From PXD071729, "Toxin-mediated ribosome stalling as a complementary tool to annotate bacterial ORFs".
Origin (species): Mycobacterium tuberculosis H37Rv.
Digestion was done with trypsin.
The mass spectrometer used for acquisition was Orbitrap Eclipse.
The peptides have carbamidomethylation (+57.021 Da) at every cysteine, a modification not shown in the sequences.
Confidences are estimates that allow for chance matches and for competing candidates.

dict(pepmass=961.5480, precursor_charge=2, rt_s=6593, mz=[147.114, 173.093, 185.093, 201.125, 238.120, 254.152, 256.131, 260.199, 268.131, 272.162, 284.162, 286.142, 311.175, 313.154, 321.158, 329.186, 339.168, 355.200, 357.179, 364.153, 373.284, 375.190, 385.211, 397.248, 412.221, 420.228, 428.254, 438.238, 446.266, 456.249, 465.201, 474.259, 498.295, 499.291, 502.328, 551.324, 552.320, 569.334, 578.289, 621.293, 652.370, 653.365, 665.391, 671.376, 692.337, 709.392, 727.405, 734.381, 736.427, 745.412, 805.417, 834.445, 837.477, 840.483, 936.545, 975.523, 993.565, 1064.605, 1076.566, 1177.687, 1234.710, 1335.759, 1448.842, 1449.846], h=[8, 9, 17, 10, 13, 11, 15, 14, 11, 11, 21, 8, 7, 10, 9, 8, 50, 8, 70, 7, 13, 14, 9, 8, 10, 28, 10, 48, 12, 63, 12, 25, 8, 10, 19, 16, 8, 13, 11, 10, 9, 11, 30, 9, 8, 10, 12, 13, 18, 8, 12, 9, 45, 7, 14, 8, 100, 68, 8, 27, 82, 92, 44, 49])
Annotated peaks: 147.114 [y1] | 173.093 [b2] | 201.125 [internal TV] | 254.152 [internal ITG-H2O] | 256.131 [b3-H2O] | 260.199 [y2] | 272.162 [internal ITG] | 329.186 [internal AGVT] | 357.179 [b4-H2O] | 364.153 [internal AYE] | 373.284 [y3] | 375.190 [b4] | 446.266 [a5] | 456.249 [b5-H2O] | 465.201 [internal TAYE] | 474.259 [b5] | 502.328 [y4] | 569.334 [b6-H2O] | 665.391 [y5] | 727.405 [b8-H2O] | 736.427 [y6] | 745.412 [b8] | 837.477 [y7] | 840.483 [b9-H2O] | 936.545 [y8] | 993.565 [y9] | 1064.605 [y10] | 1177.687 [y11] | 1234.710 [y12] | 1335.759 [y13] | 1448.842 [y14] | 1449.846 [y14 iso1]
ID: ATTTVITGLAGVTAYEILK, 99%
Calculated monoisotopic mass: 1921.0772 Da | Precursor error: +2.2 ppm | Residues whose order the peaks leave open: A1-T2